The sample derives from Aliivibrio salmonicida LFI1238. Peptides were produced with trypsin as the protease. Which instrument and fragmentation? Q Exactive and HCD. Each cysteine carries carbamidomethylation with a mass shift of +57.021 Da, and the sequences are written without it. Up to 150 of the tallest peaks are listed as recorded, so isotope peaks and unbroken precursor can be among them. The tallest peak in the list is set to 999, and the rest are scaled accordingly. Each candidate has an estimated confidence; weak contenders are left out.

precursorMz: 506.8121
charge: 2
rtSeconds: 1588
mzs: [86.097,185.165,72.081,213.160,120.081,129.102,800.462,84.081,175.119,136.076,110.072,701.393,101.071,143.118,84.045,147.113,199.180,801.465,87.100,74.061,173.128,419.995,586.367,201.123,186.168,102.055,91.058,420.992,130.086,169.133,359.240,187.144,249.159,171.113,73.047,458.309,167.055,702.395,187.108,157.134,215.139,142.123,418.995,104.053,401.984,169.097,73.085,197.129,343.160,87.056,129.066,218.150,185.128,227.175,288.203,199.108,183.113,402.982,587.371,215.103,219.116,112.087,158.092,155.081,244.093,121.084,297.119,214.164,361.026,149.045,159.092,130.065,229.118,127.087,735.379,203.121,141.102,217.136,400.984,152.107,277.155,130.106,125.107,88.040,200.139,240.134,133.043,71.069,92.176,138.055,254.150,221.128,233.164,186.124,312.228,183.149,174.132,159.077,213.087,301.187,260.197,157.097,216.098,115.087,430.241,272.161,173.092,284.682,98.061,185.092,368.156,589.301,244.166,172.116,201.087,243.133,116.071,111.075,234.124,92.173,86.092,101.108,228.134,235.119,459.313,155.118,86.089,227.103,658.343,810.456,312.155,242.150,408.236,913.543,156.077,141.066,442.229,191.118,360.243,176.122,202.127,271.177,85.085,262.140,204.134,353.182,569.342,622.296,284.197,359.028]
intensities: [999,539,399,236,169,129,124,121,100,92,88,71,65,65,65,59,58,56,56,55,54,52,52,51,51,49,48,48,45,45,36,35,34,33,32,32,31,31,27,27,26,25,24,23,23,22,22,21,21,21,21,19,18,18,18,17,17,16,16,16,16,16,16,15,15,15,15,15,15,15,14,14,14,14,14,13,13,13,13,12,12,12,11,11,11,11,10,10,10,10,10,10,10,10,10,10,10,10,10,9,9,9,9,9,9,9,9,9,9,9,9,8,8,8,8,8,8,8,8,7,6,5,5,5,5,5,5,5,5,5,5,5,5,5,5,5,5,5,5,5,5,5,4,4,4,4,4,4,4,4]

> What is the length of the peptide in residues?
It has 9 residues.

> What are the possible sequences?
#1 VIVDQVALR [99%]

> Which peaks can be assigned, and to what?
175.119 is y1 | 288.203 is y2 | 359.240 is y3 | 458.309 is y4 | 586.367 is y5 | 701.393 is y6 | 800.462 is y7 | 913.543 is y8 | 213.160 is b2 | 312.228 is b3 | 158.092 is y1-NH3 | 271.177 is y2-NH3 | 569.342 is y5-NH3 | 185.165 is a2 | 143.118 is VA-CO internal | 157.134 is AL-CO internal | 171.113 is VA internal | 185.128 is AL internal | 187.108 is VD-CO internal | 200.139 is QV-CO internal | 215.103 is VD internal | 216.098 is DQ-CO internal | 228.134 is QV internal | 244.093 is DQ internal | 284.197 is VAL internal | 343.160 is VDQ internal | 442.229 is VDQV internal | 72.081 is imm. V | 84.045 is imm. Q-NH3 | 86.097 is imm. L/I | 88.040 is imm. D | 101.071 is imm. Q | 112.087 is imm. R-NH3 | 73.085 is imm. V isotope | 87.100 is imm. L/I isotope | 172.116 is VA internal isotope | 176.122 is y1 isotope | 186.168 is a2 isotope | 214.164 is b2 isotope | 360.243 is y3 isotope | 459.313 is y4 isotope | 587.371 is y5 isotope | 702.395 is y6 isotope | 801.465 is y7 isotope